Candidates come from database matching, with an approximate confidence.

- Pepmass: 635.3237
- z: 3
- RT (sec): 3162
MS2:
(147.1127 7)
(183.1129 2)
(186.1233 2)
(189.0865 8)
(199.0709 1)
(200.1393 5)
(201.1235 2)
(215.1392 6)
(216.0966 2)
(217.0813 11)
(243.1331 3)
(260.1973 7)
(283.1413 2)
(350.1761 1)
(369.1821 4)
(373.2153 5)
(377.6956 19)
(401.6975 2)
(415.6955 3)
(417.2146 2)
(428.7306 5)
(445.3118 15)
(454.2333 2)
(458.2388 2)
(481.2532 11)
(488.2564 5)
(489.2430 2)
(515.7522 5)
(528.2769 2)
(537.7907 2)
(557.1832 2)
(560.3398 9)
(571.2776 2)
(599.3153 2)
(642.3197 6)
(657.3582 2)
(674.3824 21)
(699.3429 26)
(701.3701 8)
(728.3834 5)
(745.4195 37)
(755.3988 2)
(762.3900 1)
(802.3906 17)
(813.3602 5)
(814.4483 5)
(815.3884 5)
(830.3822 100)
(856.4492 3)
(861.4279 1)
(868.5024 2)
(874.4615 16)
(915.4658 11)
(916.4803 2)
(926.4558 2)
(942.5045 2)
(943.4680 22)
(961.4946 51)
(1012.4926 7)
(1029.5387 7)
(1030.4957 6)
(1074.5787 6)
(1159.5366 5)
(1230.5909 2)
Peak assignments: no ion series assigned
Assignment: unknown

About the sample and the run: The biological source of the sample is Nematostella vectensis. Digestion was done with trypsin. Mass spectrometer Q Exactive, fragmentation HCD.